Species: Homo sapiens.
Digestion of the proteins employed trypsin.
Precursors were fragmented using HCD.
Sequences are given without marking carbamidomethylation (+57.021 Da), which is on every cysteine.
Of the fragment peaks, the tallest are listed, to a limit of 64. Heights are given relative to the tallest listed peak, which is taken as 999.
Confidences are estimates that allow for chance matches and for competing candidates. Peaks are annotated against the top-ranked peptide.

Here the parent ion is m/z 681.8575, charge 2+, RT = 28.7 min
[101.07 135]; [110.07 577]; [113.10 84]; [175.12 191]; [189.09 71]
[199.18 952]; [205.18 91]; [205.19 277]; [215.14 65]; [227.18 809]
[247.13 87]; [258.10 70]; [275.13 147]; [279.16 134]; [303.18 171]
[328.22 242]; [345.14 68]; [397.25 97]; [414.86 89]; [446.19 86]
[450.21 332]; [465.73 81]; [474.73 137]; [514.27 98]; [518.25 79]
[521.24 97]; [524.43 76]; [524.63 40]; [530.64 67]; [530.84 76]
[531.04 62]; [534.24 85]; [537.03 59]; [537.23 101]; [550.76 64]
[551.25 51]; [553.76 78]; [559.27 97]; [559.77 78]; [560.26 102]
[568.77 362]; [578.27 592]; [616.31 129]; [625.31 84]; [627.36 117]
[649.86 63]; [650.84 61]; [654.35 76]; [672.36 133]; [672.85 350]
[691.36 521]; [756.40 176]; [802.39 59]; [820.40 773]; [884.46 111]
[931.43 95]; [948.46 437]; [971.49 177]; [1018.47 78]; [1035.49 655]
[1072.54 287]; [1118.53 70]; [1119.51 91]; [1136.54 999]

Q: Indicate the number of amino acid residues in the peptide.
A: The peptide has 11 residues.

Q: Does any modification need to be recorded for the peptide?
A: Yes, the peptide is modified: oxidation on M9.

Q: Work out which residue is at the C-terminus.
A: It is arginine (R).

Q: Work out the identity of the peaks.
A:
y1+ 175.12
y2+ 303.18
y3+ 450.21
y4+ 578.27
y5+ 691.36
y6+ 820.40
y7+ 948.46
y7++ 474.73
y8+ 1035.49
y8++ 518.25
y9+ 1136.54
y9++ 568.77
y10++ 625.31
b2+ 227.18
b3+ 328.22
b6+ 672.36
y4-CH4SO+ 514.27
y5-CH4SO+ 627.36
y6-CH4SO+ 756.40
y6-H2O+ 802.39
y7-CH4SO+ 884.46
y7-NH3+ 931.43
y7-H2O++ 465.73
y8-CH4SO+ 971.49
y8-NH3+ 1018.47
y9-CH4SO+ 1072.54
y9-H2O+ 1118.53
y9-NH3+ 1119.51
y9-H2O++ 559.77
y9-NH3++ 560.26
y10-H2O++ 616.31
b4-H2O+ 397.25
b6-H2O+ 654.35
a2+ 199.18
p-CH4SO++ 649.86
p-H2O++ 672.85
int TS 189.09
int LT 215.14
int SQE 345.14
int TSQE 446.19
immonium Q 101.07

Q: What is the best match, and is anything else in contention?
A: LLTSQELQM(ox)QR
Chance of being right: 0.99
Not ruled out: none

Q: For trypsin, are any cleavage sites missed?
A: Zero.

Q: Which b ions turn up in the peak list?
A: b2, b3 and b6.

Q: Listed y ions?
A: y1, y2, y3, y4, y5, y6, y7, y8, y9 and y10.